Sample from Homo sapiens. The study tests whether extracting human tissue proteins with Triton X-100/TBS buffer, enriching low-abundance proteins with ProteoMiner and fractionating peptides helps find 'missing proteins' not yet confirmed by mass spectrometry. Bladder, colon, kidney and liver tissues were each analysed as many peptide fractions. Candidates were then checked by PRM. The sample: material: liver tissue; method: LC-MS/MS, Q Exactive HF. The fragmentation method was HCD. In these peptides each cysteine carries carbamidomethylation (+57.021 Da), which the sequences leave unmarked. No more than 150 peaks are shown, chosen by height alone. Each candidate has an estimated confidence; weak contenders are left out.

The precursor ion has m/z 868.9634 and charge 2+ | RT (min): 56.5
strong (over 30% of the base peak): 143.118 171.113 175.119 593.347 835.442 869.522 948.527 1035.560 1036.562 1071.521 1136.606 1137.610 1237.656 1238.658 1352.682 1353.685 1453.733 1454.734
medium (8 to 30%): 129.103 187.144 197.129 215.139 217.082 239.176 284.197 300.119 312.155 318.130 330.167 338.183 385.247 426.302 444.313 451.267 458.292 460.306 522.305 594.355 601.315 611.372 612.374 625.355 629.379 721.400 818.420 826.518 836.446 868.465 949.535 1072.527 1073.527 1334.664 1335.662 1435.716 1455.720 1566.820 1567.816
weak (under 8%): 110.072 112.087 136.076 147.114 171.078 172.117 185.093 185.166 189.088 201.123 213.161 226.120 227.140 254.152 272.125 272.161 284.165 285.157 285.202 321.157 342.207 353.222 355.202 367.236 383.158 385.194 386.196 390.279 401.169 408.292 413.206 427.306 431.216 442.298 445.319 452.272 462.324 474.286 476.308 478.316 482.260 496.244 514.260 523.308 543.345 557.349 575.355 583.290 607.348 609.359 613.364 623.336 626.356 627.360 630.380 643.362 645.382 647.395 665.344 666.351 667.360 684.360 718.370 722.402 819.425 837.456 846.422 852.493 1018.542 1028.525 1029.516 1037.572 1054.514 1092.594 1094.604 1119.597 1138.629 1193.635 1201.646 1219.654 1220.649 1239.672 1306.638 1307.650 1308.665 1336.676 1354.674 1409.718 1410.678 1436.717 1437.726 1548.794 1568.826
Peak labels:
| m/z | ion |
|---|---|
| 112.087 | immonium R-NH3 |
| 136.076 | immonium Y |
| 143.118 | a2 |
| 171.078 | int(TS-H2O) |
| 171.113 | b2 |
| 172.117 | b2 iso1 |
| 175.119 | y1 |
| 185.166 | int(VL-CO) |
| 187.144 | int(LT-CO) |
| 189.088 | int(TS) |
| 197.129 | int(LT-H2O) |
| 201.123 | int(SL) |
| 213.161 | int(VL) |
| 215.139 | int(LT) |
| 217.082 | int(TD) |
| 284.197 | b3 |
| 285.202 | b3 iso1 |
| 300.119 | int(TDT-H2O) |
| 312.155 | int(LTD-H2O) |
| 318.130 | int(TDT) |
| 321.157 | y2-NH3 |
| 330.167 | int(LTD) |
| 338.183 | y2 |
| 367.236 | b4-H2O |
| 385.247 | b4 |
| 431.216 | int(LTDT) |
| 451.267 | y3 |
| 452.272 | y3 iso1 |
| 482.260 | b5-H2O |
| 522.305 | y4 |
| 523.308 | y4 iso1 |
| 593.347 | y5 |
| 594.355 | y5 iso1 |
| 601.315 | b6 |
| 684.360 | b7-H2O |
| 718.370 | y13-H2O++ |
| 721.400 | y6 |
| 722.402 | y6 iso1 |
| 818.420 | y7-NH3 |
| 819.425 | y7-NH3 iso1 |
| 835.442 | y7 |
| 836.446 | y7 iso1 |
| 837.456 | y7 iso2 |
| 948.527 | y8 |
| 949.535 | y8 iso1 |
| 1018.542 | y9-NH3 |
| 1035.560 | y9 |
| 1036.562 | y9 iso1 |
| 1037.572 | y9 iso2 |
| 1136.606 | y10 |
| 1137.610 | y10 iso1 |
| 1219.654 | y11-H2O |
| 1237.656 | y11 |
| 1238.658 | y11 iso1 |
| 1334.664 | y12-H2O |
| 1335.662 | y12-NH3 |
| 1336.676 | y12-NH3 iso1 |
| 1352.682 | y12 |
| 1353.685 | y12 iso1 |
| 1435.716 | y13-H2O |
| 1436.717 | y13-H2O iso1 |
| 1437.726 | y13-H2O iso2 |
| 1453.733 | y13 |
| 1454.734 | y13 iso1 |
| 1548.794 | y14-H2O |
| 1566.820 | y14 |
| 1567.816 | y14 iso1 |
| 1568.826 | y14 iso2 |
Matches: {"AVLTDTTSLNQAALYR": "high, 99%"}
Molecular formula: C75H125N21O26; Precursor error: +1.0 ppm; Intensity explained: 71%; Cleavages seen: 14 of 15; Neutral mass: 1735.912 Da